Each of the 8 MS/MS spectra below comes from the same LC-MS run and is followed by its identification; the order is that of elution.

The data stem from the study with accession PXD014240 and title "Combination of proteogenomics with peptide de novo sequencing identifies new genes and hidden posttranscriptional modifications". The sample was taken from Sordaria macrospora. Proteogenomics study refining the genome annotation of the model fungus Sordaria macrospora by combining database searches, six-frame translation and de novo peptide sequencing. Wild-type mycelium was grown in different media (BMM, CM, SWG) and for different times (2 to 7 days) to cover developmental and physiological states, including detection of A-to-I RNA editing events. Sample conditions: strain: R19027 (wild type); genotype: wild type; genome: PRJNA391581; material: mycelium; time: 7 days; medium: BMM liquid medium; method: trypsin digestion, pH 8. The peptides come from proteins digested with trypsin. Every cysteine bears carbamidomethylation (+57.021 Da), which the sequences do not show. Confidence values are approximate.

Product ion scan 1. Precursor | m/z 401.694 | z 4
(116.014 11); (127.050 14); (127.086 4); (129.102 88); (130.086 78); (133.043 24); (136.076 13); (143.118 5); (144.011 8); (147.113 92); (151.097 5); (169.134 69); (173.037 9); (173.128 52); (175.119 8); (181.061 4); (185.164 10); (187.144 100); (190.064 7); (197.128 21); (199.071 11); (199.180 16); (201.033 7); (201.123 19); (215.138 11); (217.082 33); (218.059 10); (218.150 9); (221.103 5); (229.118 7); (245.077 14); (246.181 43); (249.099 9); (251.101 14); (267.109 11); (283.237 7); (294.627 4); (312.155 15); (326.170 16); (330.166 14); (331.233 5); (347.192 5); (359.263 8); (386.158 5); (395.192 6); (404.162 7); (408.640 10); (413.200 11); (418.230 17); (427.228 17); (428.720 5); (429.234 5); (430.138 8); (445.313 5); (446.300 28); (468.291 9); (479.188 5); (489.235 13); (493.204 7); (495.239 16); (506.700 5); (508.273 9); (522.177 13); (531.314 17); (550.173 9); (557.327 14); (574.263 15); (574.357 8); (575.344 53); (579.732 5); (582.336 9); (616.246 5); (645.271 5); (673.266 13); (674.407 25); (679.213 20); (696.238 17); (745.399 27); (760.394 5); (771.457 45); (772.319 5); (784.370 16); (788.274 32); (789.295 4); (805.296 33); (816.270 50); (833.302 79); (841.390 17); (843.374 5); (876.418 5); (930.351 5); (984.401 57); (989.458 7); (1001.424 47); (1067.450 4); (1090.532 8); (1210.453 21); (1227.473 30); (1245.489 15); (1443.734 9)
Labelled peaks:
129.10: y1-H2O
130.09: y1-NH3
133.04: a1
147.11: y1
190.06: a2
215.14: y4-NH3++
218.06: b2
246.18: y2
312.16: internal ESL-H2O
326.17: internal PVE
330.17: internal ESL
359.26: y3
413.20: internal PVES
429.23: internal VESL
430.14: b4
446.30: y4
479.19: internal PDHE
557.33: y5-H2O
575.34: y5
579.73: b10++
616.25: internal PDHEH
674.41: y6
696.24: b6
771.46: y7
833.30: b7
930.35: b8
1227.47: b11-H2O
1245.49: b11
1443.73: y13
Leading candidate: CGPDHEHPVESLVK - 99%

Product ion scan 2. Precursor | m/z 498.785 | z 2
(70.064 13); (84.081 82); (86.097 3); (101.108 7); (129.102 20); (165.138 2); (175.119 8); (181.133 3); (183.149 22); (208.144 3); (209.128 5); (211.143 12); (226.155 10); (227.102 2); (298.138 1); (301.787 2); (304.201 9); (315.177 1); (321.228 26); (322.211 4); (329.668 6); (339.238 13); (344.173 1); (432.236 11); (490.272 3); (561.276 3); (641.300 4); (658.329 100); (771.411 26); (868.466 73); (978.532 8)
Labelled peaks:
70.06: imm P
84.08: imm K-NH3
86.10: imm L/I
101.11: a1
175.12: y1
183.15: internal PL-CO
208.14: b2-H2O
209.13: b2-NH3
211.14: internal PL
226.16: b2
227.10: internal PE
298.14: internal PEA
321.23: b3-H2O
322.21: b3-NH3
329.67: y5++
339.24: b3
344.17: y2-NH3
432.24: y3
490.27: precursor-NH3++
561.28: y4
641.30: y5-NH3
658.33: y5
771.41: y6
868.47: y7
Leading candidate: KPLPEAWR - 99%

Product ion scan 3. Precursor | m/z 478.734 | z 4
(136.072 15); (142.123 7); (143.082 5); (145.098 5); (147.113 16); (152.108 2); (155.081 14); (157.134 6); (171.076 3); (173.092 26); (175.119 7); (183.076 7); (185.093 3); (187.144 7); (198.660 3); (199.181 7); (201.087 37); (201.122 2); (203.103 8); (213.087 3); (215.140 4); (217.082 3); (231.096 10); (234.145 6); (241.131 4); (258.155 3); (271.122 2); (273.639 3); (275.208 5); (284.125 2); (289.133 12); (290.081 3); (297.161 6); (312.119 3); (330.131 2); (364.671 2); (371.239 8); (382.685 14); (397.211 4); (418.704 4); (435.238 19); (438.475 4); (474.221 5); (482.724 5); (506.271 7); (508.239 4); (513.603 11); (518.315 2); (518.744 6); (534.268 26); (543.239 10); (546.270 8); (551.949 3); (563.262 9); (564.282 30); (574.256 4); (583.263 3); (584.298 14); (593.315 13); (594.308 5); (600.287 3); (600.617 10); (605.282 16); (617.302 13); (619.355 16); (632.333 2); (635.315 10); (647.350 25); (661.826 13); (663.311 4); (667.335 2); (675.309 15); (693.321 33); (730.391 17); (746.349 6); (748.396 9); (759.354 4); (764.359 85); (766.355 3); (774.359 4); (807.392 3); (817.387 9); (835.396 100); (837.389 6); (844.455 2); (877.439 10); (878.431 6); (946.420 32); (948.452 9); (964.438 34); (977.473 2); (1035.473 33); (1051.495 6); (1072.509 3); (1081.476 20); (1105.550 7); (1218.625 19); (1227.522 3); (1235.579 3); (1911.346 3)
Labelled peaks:
143.08: internal AA
147.11: y1
173.09: internal EA-CO
183.08: internal EA-H2O
187.14: a2
201.09: internal EA
203.10: internal ET-CO
213.09: internal ET-H2O
215.14: b2
231.10: internal ET
258.16: internal TR
273.64: y4-H2O++
275.21: y2
289.13: internal CK
290.08: internal EC
312.12: internal EAE-H2O
330.13: internal EAE
371.24: b3
382.69: y6++
435.24: y3
482.72: y8++
518.32: b4
534.27: internal TRFE
546.27: y4-H2O
564.28: y4
574.26: y10-NH3++
600.29: y15+++
619.36: a5
647.35: b5
675.31: y5-H2O
693.32: y5
730.39: b6-H2O
746.35: y6-H2O
748.40: b6
764.36: y6
817.39: y7-H2O
835.40: y7
877.44: b7
946.42: y8-H2O
964.44: y8
1035.47: y9
Leading candidate: LTRFETEAEAAEECKK - 99%

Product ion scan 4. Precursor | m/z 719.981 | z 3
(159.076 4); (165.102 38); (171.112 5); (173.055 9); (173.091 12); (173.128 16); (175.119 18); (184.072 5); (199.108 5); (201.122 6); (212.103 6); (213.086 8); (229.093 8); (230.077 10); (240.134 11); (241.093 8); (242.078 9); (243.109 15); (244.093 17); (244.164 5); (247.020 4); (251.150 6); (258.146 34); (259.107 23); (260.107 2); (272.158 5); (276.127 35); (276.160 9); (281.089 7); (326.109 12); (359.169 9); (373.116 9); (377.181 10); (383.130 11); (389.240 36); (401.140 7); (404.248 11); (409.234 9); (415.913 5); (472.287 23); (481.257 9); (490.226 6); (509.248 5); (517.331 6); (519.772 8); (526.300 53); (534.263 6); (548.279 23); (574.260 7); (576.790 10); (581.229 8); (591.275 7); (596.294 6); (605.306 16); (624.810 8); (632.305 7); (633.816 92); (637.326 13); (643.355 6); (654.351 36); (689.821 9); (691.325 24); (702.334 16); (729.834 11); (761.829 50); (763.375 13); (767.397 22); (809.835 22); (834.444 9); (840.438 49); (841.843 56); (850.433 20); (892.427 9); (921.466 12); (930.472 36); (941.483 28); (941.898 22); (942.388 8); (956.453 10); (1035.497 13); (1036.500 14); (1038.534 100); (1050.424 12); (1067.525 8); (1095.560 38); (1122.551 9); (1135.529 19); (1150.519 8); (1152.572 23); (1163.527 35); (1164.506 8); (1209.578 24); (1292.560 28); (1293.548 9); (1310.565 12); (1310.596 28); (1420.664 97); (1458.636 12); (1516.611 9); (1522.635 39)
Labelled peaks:
244.09: internal GEG
258.15: y2-H2O
259.11: b2-NH3
276.16: y2
359.17: b3-H2O
373.12: internal CPD
377.18: b3
404.25: y3
517.33: y4
729.83: y13-CH4SO++
761.83: y13++
841.84: y14++
850.43: y7
941.90: b16++
1036.50: y9
1150.52: y10
1292.56: y11-H2O
1293.55: y11-NH3
1310.57: y11
1522.64: y13
Leading candidate: FQTVCPDCNGEGEM[+15.9949]IKEK - 99%
Further peaks fit a co-eluting peptide: GDGGGGPTWQHLEK/2 at m/z 719.84, with b2 173.06, b3 230.08, y3 389.24, b6 401.14, y4 526.30, y5 654.35, y6 840.44, y7 941.48, y8 1038.53, y9 1095.56, y10 1152.57, b12 1163.53

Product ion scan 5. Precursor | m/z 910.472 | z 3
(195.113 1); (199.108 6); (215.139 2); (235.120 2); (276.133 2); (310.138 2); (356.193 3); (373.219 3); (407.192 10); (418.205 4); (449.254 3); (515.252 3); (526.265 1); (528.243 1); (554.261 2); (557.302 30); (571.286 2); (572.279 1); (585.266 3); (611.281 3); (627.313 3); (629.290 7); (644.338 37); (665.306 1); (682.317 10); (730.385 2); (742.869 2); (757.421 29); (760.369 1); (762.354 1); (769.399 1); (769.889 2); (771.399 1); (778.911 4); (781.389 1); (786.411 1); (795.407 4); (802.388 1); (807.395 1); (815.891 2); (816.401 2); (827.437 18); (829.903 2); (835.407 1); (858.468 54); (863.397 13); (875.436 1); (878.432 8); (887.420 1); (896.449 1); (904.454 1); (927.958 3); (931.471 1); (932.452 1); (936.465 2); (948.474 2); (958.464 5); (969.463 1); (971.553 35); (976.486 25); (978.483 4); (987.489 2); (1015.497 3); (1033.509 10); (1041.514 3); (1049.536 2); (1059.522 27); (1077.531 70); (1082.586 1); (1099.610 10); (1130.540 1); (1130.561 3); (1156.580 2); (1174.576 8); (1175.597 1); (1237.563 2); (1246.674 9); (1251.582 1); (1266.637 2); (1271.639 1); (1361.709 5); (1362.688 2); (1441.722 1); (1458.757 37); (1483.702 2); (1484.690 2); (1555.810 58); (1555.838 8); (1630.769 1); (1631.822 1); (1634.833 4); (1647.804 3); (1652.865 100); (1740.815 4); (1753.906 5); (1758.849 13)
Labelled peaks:
195.11: internal PP
199.11: b2
215.14: internal LT
235.12: internal PH
276.13: internal FQ
310.14: internal PPD
356.19: y3-NH3
373.22: y3
407.19: internal PPPD
449.25: internal PHLT
515.25: b5
528.24: internal PTSQN
554.26: internal PPPDF
557.30: y5
585.27: internal PPDFQ
611.28: b6-H2O
627.31: y6-NH3
629.29: b6
644.34: y6
682.32: internal PPPDFQ
757.42: y7
769.40: y14-H2O++
769.89: y14-NH3++
815.89: b15++
835.41: a8
858.47: y8
863.40: b8
904.45: precursor-H2O+++
927.96: b17-NH3++
936.47: b17++
958.46: b9-H2O
971.55: y9
976.49: b9
978.48: b18-NH3++
1049.54: a10
1059.52: b10-H2O
1077.53: b10
1082.59: y10-NH3
1099.61: y10
1156.58: b11-H2O
1174.58: b11
1246.67: y11
1271.64: b12
1361.71: y12
1441.72: y13-NH3
1458.76: y13
1483.70: b14
1555.81: y14
1630.77: b15
1634.83: y15-H2O
1652.87: y15
1740.82: b16-H2O
1753.91: y16
1758.85: b16
Leading candidate: TPTSQNPHLTPPPDFQLTLSPSPTR - 99%

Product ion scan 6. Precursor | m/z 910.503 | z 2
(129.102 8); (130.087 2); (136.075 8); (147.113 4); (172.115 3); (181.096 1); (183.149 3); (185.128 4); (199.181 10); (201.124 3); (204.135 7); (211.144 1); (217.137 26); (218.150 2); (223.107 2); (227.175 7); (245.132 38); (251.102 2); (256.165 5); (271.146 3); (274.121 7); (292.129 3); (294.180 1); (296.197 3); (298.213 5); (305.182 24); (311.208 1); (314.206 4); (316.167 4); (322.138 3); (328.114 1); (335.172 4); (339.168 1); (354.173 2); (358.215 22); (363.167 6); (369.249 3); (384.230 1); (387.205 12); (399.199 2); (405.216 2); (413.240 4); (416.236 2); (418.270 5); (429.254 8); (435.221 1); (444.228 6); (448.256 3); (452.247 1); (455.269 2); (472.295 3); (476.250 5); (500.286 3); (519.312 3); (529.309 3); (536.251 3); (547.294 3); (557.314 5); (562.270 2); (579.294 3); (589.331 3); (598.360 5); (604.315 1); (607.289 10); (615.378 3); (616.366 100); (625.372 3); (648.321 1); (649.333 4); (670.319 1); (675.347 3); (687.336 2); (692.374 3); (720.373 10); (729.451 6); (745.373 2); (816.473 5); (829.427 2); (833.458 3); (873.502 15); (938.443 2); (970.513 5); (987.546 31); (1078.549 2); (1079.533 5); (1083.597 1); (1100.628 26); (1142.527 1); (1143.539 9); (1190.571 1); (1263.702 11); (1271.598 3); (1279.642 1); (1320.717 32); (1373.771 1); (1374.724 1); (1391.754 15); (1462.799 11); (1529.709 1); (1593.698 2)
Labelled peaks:
129.10: y1-H2O
130.09: y1-NH3
136.08: imm Y
147.11: y1
183.15: internal IP-CO
185.13: internal IA
199.18: internal LI-CO
201.12: internal SI
204.14: y2
211.14: internal IP
217.14: a2
227.18: internal LI
245.13: b2
256.17: internal IAA
292.13: internal AGY
298.21: internal LIA
305.18: y3
358.22: b3
363.17: internal AAGY
369.25: internal LIAA
405.22: internal AGYI
413.24: internal PTIT
418.27: y4
429.25: b4
472.30: a5
500.29: b5
519.31: y5
557.31: b6
598.36: y6-H2O
616.37: y6
720.37: b7
729.45: y7
816.47: y8
833.46: b8
873.50: y9
970.51: y10-NH3
987.55: y10
1083.60: y11-NH3
1100.63: y11
1263.70: y12
1320.72: y13
1374.72: y14-NH3
1391.75: y14
1462.80: y15
Leading candidate: MLIAAGYINGSIPTITGK - 99%

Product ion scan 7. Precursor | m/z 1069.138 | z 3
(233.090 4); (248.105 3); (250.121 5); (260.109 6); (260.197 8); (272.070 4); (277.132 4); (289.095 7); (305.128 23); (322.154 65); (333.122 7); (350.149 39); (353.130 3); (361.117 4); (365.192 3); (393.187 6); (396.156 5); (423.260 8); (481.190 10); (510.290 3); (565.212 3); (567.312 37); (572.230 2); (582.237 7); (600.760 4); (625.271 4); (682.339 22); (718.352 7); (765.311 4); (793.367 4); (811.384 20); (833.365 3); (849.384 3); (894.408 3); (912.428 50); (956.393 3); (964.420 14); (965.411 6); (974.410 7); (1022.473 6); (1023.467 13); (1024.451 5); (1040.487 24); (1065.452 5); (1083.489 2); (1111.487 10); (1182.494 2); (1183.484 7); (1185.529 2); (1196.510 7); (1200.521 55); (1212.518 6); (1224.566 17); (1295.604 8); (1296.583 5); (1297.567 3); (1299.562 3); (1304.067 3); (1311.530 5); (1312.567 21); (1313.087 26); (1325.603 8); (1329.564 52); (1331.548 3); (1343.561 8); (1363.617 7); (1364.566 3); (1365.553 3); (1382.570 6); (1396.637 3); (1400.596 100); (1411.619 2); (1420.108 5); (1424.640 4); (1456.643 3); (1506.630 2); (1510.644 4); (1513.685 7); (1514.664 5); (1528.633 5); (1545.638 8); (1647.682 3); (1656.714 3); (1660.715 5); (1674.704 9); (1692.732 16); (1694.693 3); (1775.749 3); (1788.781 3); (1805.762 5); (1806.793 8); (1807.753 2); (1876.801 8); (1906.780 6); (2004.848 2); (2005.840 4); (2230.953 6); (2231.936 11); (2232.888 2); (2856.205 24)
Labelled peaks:
260.20: y2
289.10: internal CQ
322.15: a2
350.15: b2
361.12: internal AEC
393.19: internal PGTH
396.16: internal YMT
423.26: y3
481.19: b3
510.29: y4
567.31: y5
582.24: b4
600.76: y10++
682.34: y6
793.37: y7-H2O
811.38: y7
894.41: y8-H2O
912.43: y8
956.39: b8-H2O
974.41: b8
1022.47: y9-H2O
1023.47: y9-NH3
1040.49: y9
1182.49: y10-H2O
1183.48: y10-NH3
1200.52: y10
1299.56: b11
1304.07: y23-NH3++
1311.53: y11-H2O
1312.57: y23++
1329.56: y11
1382.57: y12-H2O
1400.60: y12
1420.11: y25-NH3++
1513.69: y13
1545.64: b13
1674.70: b14-H2O
1692.73: b14
1775.75: y15
2004.85: y17-NH3
2005.84: y17-NH3 isotope
2856.21: y25
Leading candidate: WYMTPGTHPLDMDFIAECQTEDGSYLK - 99%

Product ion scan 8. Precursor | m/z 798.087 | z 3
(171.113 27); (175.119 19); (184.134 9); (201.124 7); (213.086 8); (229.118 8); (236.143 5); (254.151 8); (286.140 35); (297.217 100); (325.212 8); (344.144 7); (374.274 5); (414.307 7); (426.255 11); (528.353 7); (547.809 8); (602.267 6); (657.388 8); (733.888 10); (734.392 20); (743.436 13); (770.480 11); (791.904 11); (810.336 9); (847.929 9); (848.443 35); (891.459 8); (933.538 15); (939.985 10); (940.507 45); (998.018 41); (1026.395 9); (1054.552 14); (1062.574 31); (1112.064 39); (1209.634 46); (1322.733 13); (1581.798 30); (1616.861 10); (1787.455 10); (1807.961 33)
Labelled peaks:
171.11: b2
175.12: y1
286.14: b3
344.14: internal DLD
547.81: y9++
733.89: y13++
1209.63: y10
1581.80: y14
1807.96: y16
Leading candidate: GIDLDALLDLGSDELRDVVHAR - 90%